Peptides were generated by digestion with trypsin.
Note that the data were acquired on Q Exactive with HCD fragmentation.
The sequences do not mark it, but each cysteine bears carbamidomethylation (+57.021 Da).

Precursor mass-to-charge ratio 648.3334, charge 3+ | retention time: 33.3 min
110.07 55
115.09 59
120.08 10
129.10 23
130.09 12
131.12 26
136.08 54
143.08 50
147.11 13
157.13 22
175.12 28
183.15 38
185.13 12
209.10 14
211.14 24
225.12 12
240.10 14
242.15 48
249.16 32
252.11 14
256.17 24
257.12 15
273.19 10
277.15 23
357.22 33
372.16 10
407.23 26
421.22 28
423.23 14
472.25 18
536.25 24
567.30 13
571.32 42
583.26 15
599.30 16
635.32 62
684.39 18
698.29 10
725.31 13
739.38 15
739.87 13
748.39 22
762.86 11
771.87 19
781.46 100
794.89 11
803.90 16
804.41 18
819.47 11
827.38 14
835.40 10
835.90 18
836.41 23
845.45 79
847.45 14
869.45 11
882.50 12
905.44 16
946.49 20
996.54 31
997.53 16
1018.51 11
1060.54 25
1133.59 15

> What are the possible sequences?
AALQQYAHNTPIVDM(+15.99)VR
Chance of being right: 99%

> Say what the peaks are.
781.46	y7-CH4SO
845.45	y7
635.32	y5
115.09	a2
110.07	H immonium
136.08	Y immonium
143.08	b2
571.32	y5-CH4SO
357.22	y3-CH4SO
996.54	y9-CH4SO
175.12	y1
421.22	y3
1060.54	y9
536.25	y4
256.17	b3
836.41	y14-NH3 2+ 13C
748.39	y6
946.49	y8
771.87	y13-NH3 2+
835.90	y14-NH3 2+
472.25	y4-CH4SO
599.30	y10 2+
423.23	y7 2+
567.30	y10-CH4SO 2+
882.50	y8-CH4SO
372.16	internal-YAH
835.40	b15 2+

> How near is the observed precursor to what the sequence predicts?
Referenced to the computed m/z of 648.3316, the error is +2.7 ppm.

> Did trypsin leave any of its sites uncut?
No missed sites.